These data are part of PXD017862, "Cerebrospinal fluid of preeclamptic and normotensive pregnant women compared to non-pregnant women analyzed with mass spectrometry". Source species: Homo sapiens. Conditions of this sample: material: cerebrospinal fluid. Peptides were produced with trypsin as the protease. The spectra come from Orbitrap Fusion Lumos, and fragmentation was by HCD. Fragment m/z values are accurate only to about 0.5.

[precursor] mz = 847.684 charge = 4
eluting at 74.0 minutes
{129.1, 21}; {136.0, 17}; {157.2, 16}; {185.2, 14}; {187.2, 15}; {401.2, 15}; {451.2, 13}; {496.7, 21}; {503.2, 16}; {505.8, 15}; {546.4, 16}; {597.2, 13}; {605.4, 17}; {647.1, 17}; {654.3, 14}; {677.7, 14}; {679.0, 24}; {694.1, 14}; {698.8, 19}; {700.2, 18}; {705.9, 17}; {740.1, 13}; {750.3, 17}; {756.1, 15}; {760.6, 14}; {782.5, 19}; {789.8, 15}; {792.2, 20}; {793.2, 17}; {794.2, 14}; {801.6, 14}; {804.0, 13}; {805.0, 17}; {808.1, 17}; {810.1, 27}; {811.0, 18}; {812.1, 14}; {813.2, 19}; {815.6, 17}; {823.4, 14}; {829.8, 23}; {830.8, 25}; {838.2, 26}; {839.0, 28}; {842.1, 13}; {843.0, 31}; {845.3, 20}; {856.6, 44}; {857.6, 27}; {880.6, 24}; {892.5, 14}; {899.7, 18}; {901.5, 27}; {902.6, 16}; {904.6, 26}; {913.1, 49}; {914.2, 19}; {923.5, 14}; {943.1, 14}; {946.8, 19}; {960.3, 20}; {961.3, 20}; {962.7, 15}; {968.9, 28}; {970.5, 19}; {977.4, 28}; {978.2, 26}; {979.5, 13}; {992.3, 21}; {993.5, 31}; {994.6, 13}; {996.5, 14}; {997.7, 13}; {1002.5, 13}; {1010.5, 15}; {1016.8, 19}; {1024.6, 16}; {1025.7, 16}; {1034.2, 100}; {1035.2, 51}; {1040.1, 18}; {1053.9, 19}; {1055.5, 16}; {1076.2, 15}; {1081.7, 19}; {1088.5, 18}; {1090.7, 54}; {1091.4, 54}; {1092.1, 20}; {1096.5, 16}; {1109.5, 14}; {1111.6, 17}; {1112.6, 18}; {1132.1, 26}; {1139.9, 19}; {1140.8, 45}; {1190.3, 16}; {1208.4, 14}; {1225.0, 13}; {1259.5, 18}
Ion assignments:
503.2  y4
901.5  y8
1002.5  y9 +T
1259.5  y11 +EK
856.6  y15^2
913.1  y16^2 +L
977.4  y17^2 +Q
1034.2  y18^2 +N
1090.7  y19^2 +L
647.1  b6
810.1  b7 +Y
923.5  b8 +L
1010.5  b9 +S
1109.5  b10 +V
839.0  b15^2
996.5  b18^2 +CVL
129.1  y1-18
1112.6  y10-18
1091.4  b10-18
136.0  imm. Y
811.0  b7 13C
902.6  y8 13C
ID: MPCAEDYLSVVLNQLCVLHEKTPVSDRVTK 0.99
Modified residues: none; Theoretical neutral mass: 3386.7037 Da; Matched intensity: 30%; Bonds covered: 15 of 29